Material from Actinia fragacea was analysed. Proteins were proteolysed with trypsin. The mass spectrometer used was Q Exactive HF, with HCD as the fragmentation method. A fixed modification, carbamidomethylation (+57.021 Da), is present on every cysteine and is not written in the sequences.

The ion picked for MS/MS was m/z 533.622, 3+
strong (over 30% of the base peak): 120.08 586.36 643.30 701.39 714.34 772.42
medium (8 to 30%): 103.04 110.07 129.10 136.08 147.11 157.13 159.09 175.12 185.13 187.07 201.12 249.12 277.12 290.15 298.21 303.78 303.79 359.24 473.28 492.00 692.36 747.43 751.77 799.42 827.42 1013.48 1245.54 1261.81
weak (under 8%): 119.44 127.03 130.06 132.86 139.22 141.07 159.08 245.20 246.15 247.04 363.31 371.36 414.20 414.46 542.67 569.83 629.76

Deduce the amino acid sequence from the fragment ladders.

Neutral mass 1597.844 Da (precursor m/z 533.622, 3+).

y-ion ladder, read starting at the C-terminus, from H2O plus a proton (19.018):
y1 175.12: +156.10 = R
y2 246.15: +71.03 = A
y3 359.24: +113.09 = L/I
y4 473.28: +114.04 = N
y5 586.36: +113.08 = L/I
y6 701.39: +115.03 = D
y7 772.42: +71.03 = A
Taking the last y ion from MH+ leaves 826.43 = residues left unassigned

We read the b series from the N-terminus, starting from a proton (1.007):
b 643.30: +642.29 = residues left unassigned
b 714.34: +71.04 = A
b 827.42: +113.08 = L/I
b 1013.48: +186.06 = a gap, perhaps W, or A + D, or E + G

That gives [642.29 Da]ALADLNLAR; these steps do not settle the rest. L stands for leucine or isoleucine, which have the same mass.

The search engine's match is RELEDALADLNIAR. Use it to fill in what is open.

The gap of 642.29 is RELED, calculated 642.297.
The peptide's calculated mass is 1597.842 Da.

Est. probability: 99%
Marked peaks: 175.12 [y1] | 246.15 [y2] | 359.24 [y3] | 473.28 [y4] | 586.36 [y5] | 701.39 [y6] | 772.42 [y7] | 643.30 [b5] | 714.34 [b6] | 827.42 [b7] | 1013.48 [b9] | 799.42 [a7] | 157.13 [int AL-28] | 159.08 [int DA-28] | 185.13 [int AL] | 187.07 [int DA] | 414.20 [int ADLN]